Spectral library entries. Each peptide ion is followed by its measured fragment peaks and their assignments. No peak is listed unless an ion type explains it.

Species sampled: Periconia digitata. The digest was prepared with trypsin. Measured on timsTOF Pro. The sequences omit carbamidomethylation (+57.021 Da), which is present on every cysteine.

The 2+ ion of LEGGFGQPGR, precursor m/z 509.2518
300.150[2] b3;
312.163[2] y3-NH3;
329.187[8] y3;
452.715[1] y9++;
457.251[2] y4;
497.238[1] y5-NH3;
514.268[18] y5;
661.339[8] y6;
718.360[12] y7;
758.349[2] y8-NH3;
775.378[100] y8;
886.412[5] y9-H2O;
904.419[28] y9;
1017.498[11] precursor
Estimated probability: 99%

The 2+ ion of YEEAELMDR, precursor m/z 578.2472
265.118[8] a2;
422.157[16] b3;
493.184[6] b4;
534.260[24] y4;
622.232[7] b5;
734.349[48] y6;
845.382[14] y7-H2O;
863.385[100] y7;
992.434[12] y8
Estimated probability: 99%